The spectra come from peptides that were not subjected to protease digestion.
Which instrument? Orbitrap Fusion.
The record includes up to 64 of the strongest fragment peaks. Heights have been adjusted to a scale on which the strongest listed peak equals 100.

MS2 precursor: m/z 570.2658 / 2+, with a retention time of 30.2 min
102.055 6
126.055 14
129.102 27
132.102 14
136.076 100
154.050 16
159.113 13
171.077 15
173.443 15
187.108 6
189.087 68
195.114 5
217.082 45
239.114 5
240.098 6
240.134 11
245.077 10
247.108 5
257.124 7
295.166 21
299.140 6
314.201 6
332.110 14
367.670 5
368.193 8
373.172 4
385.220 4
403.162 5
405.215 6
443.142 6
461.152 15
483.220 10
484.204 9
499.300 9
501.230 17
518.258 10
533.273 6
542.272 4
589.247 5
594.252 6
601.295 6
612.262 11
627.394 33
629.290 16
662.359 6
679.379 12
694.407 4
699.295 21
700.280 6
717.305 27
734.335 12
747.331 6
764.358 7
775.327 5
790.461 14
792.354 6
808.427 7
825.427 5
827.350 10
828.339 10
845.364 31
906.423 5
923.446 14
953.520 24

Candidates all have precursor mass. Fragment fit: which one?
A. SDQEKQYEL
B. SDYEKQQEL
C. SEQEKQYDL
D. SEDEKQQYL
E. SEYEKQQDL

Candidate D: SEDEKQQYL. Ion matches (b and y): 1 for A, 1 for B, 3 for C, 11 for D and 3 for E.

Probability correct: 0.99
Peak labels:
136.076 → immonium Y
189.087 → a2+
217.082 → b2+
845.364 → b7+
717.305 → b6+
295.166 → y2+
699.295 → b6-H2O+
501.230 → int. DEKQ
461.152 → b4+
923.446 → y7+
132.102 → y1+
332.110 → b3+
679.379 → y5+
828.339 → b7-NH3+
827.350 → b7-H2O+
245.077 → int. ED
257.124 → int. QQ
808.427 → y6+
102.055 → immonium E
405.215 → y3-H2O+
533.273 → y4-H2O+
443.142 → b4-H2O+
662.359 → y5-NH3+
700.280 → b6-NH3+
906.423 → y7-NH3+
589.247 → b5+
373.172 → int. DEK
385.220 → int. KQQ